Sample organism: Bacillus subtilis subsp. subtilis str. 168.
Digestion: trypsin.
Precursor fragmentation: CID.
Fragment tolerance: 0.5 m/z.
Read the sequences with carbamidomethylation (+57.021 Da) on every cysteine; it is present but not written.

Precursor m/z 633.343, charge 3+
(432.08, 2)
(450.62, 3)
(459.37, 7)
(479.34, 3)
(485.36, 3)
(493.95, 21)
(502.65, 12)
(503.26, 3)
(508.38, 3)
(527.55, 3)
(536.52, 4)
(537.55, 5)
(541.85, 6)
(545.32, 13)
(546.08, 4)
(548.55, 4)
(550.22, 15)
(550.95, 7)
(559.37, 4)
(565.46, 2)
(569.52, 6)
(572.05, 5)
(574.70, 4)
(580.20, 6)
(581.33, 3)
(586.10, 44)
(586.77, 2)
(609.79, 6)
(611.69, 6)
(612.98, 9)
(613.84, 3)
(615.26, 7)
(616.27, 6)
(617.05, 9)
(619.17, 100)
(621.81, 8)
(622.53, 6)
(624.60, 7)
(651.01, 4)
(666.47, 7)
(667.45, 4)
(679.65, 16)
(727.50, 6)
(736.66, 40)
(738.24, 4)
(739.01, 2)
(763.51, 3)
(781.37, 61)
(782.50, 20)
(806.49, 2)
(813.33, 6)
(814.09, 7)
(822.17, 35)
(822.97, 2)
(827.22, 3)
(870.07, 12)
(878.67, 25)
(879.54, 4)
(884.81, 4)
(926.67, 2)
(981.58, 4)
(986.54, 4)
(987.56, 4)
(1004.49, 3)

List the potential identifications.
AAIK(carb)NGYRSIDTAAIYK, strong, 85%

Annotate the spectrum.
b_9++ at 502.65, b_10-H2O++ at 550.22, y_15+++ at 586.10, b_11++ at 617.05, y_6 at 666.47, y_12++ at 679.65, y_13++ at 736.66, y_7 at 781.37, y_7 isotope at 782.50, y_14++ at 822.17, y_15++ at 878.67, y_9 at 981.58, b_9 at 1004.49

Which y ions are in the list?
y6, y7, y9, y12, y13, y14 and y15.